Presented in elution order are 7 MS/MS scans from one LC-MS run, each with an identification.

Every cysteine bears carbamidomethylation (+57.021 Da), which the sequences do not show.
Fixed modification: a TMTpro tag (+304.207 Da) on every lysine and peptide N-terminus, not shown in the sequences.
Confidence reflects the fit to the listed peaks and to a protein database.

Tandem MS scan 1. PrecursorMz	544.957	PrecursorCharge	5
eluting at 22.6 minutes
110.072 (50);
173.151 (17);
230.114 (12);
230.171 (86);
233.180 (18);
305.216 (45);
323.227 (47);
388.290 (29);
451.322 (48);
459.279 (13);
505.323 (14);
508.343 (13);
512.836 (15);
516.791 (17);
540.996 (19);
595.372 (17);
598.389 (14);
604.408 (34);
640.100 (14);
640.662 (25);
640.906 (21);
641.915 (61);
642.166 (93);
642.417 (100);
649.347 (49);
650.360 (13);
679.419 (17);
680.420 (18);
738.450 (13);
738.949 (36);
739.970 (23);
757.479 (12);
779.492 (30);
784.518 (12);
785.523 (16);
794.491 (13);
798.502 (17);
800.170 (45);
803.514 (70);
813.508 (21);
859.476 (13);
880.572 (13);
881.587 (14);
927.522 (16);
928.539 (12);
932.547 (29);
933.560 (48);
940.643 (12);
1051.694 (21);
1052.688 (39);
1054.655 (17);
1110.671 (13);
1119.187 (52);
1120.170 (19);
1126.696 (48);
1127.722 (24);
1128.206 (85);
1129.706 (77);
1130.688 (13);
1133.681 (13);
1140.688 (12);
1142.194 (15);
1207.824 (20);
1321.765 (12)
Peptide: GTADKKPAVGKK - 90%
Peak identities:
mz,ion
305.216,tag ion
451.322,y1
505.323,b6+++
604.408,y6++
649.347,b4
757.479,b6++
940.643,y3
1126.696,b11-H2O++
1207.824,y6

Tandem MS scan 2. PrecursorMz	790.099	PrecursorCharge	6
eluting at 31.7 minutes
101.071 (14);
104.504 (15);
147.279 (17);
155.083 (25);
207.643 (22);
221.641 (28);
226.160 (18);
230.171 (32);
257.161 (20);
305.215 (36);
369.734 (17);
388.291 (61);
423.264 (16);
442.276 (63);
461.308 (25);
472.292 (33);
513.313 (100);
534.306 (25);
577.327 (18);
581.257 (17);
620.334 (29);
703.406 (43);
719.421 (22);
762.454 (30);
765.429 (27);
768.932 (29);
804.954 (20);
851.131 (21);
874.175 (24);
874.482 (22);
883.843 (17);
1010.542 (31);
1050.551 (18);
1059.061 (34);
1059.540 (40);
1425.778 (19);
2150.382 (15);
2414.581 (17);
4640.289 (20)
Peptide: HAPGVSKEDAEEQTVKPGPEEAMSEEGKVPLSR - 90%
Peak identities:
mz,ion
101.071,imm Q
155.083,int(PG)
221.641,b1++
257.161,b2++
305.215,tag ion
442.276,b1
472.292,y4
513.313,b2
534.306,b10+++
577.327,b11+++
581.257,int(PGPEEA)
620.334,b12+++
703.406,y10++
765.429,b9++
768.932,y11++
1050.551,y17-NH3++
1059.061,y17++

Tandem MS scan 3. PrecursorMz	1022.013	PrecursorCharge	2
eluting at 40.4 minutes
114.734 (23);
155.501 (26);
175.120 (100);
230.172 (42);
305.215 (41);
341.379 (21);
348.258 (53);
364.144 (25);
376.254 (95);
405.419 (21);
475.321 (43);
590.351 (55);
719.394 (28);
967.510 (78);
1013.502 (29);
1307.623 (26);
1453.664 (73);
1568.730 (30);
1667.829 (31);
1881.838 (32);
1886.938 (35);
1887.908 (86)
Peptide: AVDENNESTACFLIR - 90%
Peak identities:
mz,ion
175.120,y1
305.215,tag ion
348.258,a1
376.254,b1
475.321,b2
590.351,b3
719.394,b4
967.510,y8
1013.502,prec-NH3++
1307.623,y11-NH3

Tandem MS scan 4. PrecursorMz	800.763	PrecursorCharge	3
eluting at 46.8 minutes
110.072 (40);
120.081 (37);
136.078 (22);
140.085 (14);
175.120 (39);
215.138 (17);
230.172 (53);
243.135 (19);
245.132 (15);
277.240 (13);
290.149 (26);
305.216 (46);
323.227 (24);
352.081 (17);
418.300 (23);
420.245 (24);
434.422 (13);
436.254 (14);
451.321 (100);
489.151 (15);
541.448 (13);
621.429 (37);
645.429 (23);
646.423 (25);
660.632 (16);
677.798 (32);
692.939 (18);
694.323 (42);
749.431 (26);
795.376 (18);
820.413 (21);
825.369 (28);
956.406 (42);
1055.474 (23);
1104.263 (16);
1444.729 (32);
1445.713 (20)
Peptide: NCDMMVGNQALIQGLK - 90%
Peak identities:
mz,ion
305.216,tag ion
451.321,y1
621.429,y3
694.323,b3
825.369,b4
956.406,b5
1055.474,b6

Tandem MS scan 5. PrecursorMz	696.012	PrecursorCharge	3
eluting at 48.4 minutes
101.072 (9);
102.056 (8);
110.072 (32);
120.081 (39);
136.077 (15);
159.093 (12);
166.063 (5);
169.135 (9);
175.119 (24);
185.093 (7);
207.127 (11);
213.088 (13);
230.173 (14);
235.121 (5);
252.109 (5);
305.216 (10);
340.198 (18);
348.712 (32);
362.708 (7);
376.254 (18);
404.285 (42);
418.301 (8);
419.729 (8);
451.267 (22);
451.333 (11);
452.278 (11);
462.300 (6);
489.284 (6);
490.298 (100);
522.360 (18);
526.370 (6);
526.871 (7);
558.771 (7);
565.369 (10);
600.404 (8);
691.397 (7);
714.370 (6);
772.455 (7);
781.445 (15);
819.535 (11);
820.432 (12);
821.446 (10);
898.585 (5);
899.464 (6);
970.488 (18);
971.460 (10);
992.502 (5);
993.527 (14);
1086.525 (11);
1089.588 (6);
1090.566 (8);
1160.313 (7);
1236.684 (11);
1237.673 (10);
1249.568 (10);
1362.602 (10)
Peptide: ANPHNYDAWFDYLR - 99%
Peak identities:
mz,ion
110.072,imm H
120.081,imm F
136.077,imm Y
159.093,imm W
175.119,y1
207.127,int(PH-CO)
235.121,int(PH)
252.109,int(HN)
305.216,tag ion
362.708,b4++
376.254,b1
419.729,b5++
451.267,y3
462.300,a2
490.298,b2
558.771,b7++
820.432,b5-H2O
970.488,y7
1362.602,y10

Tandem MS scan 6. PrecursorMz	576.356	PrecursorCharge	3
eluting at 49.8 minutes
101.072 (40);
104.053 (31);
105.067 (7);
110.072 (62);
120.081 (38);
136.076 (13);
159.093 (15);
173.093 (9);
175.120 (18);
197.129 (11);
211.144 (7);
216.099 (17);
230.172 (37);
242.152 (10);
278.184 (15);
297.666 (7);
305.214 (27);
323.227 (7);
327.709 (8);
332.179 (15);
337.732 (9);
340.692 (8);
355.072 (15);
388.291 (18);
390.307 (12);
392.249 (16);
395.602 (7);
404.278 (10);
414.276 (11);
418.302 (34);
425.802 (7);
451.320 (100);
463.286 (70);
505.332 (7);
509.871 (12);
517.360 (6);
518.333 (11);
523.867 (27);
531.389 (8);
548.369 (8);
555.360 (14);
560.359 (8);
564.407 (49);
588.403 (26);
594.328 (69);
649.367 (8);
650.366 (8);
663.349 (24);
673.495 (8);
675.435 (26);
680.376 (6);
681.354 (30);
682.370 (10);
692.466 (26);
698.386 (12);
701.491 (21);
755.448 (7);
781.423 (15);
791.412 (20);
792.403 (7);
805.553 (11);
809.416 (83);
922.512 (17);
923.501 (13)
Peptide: SAMSQLLQLK - 99%
Peak identities:
mz,ion
101.072,imm Q
104.053,imm M
216.099,int(SQ)
242.152,int(QL)
305.214,tag ion
392.249,b1
451.320,y1
463.286,b2
564.407,y2
594.328,b3
663.349,b4-H2O
675.435,y3-NH3
681.354,b4
692.466,y3
781.423,a5
791.412,b5-H2O
792.403,b5-NH3
805.553,y4
809.416,b5
922.512,b6

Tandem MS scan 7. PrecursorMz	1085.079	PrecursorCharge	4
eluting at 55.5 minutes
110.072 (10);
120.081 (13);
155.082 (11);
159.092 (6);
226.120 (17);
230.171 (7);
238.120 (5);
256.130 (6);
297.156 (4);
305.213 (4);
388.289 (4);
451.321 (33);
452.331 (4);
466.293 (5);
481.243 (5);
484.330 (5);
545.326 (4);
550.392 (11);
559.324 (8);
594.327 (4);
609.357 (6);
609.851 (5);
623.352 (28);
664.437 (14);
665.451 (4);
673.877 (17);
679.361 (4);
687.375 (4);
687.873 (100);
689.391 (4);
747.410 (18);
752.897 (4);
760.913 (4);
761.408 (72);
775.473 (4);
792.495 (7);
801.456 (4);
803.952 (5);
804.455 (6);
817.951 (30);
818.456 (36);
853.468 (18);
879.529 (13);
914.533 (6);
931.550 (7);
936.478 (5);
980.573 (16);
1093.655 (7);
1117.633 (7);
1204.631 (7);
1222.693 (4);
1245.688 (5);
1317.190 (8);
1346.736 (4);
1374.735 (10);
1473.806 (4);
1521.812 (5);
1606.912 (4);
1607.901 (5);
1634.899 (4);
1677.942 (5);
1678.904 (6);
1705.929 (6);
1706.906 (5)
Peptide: RVEEIWQEFLAPGAPSAINLDSHSYEITSQNVK - 99%
Peak identities:
mz,ion
110.072,imm H
120.081,imm F
155.082,int(PG)
159.092,imm W
226.120,int(APG)
238.120,int(APS-H2O)
256.130,int(APS)
297.156,int(APGA)
305.213,tag ion
451.321,y1
481.243,int(PGAPSA)
550.392,y2
559.324,b6++
623.352,b7++
664.437,y3
679.361,b8-NH3++
687.873,b8++
752.897,b9-NH3++
761.408,b9++
775.473,y4-NH3
792.495,y4
801.456,b4-NH3
817.951,b10++
818.456,b10++ M+1
853.468,b11++
879.529,y5
914.533,b5-NH3
931.550,b5
980.573,y6
1093.655,y7
1117.633,b6
1222.693,y8
1245.688,b7
1346.736,a8
1374.735,b8
1521.812,b9
1634.899,b10
1677.942,a11
1678.904,y12-H2O
1705.929,b11

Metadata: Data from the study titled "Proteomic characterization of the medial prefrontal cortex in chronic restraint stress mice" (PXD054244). Organism: Mus musculus. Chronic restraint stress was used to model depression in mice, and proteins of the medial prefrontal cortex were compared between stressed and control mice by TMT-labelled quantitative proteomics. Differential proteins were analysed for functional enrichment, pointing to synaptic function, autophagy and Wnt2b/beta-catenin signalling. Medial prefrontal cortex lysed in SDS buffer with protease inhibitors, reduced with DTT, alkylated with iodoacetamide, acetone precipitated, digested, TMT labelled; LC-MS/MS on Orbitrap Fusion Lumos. Experimental condition: material: medial prefrontal cortex. The protein sample was treated with trypsin for digestion. Source instrument: Orbitrap Fusion Lumos.